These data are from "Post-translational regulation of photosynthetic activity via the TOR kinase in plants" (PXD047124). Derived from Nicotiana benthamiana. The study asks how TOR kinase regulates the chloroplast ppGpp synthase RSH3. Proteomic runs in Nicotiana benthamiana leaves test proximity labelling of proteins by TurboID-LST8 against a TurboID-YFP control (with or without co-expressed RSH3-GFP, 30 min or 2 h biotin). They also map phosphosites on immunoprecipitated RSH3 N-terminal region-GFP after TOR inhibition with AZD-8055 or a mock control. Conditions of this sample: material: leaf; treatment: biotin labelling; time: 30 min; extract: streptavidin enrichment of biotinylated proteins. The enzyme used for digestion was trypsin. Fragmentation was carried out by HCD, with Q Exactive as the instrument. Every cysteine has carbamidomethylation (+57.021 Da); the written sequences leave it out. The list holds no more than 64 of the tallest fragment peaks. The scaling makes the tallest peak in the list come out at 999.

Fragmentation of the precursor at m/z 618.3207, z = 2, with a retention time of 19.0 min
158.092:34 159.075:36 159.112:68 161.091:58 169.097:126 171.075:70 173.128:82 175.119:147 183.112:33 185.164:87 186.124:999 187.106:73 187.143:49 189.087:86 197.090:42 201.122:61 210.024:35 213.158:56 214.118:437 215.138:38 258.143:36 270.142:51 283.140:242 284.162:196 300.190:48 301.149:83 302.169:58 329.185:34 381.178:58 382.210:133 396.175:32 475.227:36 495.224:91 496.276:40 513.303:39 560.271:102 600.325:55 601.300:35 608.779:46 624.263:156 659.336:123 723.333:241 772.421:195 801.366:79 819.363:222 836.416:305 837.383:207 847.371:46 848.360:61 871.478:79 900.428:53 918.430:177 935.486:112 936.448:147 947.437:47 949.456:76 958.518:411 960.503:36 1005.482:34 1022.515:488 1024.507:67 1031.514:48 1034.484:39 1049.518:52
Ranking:
1. NVSVLVENSM[Oxidation]K	high, 99%
Chemical formula: C51H90N14O19S
Calculated mass: 1234.6227 Da
Matched intensity: 62%
Cleavages seen: 7 of 10
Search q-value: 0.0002
Order taken from the database: N1-V2, S9-K11
Peak labels:
- a2, 186.124
- y9, 1022.515
- b2, 214.118
- y9-CH4SO, 958.518
- y7, 836.416
- b3-H2O, 283.140
- y6, 723.333
- y7-CH4SO, 772.421
- y5, 624.263
- b4-H2O, 382.210
- int(VS-H2O), 169.097
- y6-CH4SO, 659.336
- y8, 935.486
- y4, 495.224
- int(VL-CO), 185.164
- b3, 301.149
- int(VS), 187.106
- int(VS-CO), 159.112
- y3, 381.178
- int(VL), 213.158
- int(SVL), 300.190
- b2-NH3, 197.090
- b5-NH3, 496.276
- b5, 513.303
- y9-NH3, 1005.482